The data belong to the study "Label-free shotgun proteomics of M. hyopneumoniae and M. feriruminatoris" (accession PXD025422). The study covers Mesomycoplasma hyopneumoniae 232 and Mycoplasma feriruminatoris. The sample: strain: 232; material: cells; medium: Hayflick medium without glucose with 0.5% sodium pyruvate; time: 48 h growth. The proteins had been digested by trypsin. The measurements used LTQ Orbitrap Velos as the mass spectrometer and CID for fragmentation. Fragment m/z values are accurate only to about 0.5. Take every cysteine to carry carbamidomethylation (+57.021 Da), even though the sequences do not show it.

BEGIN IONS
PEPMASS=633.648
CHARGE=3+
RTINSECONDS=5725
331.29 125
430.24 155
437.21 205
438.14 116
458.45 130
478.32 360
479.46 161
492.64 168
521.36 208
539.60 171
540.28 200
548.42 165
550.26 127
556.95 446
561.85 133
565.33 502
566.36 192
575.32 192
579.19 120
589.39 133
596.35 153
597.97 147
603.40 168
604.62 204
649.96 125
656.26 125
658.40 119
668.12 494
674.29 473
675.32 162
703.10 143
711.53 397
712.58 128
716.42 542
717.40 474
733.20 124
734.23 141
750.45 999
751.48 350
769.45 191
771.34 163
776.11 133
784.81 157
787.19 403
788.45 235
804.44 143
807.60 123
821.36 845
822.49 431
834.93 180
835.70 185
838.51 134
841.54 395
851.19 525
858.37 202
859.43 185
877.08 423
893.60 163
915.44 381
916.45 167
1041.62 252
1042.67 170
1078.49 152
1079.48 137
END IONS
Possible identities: {"TEEAGWLAGYANASFLAK": "high, 99%"}
PTMs: none
Molecular formula: C87H127N21O27
Matched intensity: 57%
Bonds covered: 12 of 17
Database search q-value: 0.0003
Source protein: ABC transporter substrate-binding protein PnrA-like domain-containing protein (mhp623, Q5ZZT4)
Protein's organism: Mesomycoplasma hyopneumoniae
Precursor neutral mass: 1897.922 Da
Order not fixed by the main ion series: T1-E2, E3-W6, N12-A13
Interpreted peaks: {"331.29": "y3", "458.45": "b9²⁺", "478.32": "y4", "521.36": "y10²⁺", "556.95": "y11²⁺", "565.33": "y5", "566.36": "y5 iso1", "575.32": "b11²⁺", "656.26": "b6-H2O", "668.12": "b13²⁺", "674.29": "b6", "675.32": "b6 iso1", "711.53": "b14²⁺", "750.45": "y7", "751.48": "y7 iso1", "784.81": "b15²⁺", "804.44": "y8-NH3", "821.36": "y8", "822.49": "y8 iso1", "834.93": "y16²⁺", "841.54": "b16²⁺", "858.37": "b8", "877.08": "b17²⁺", "915.44": "b9", "916.45": "b9 iso1", "1041.62": "y10", "1042.67": "y10 iso1", "1078.49": "b10"}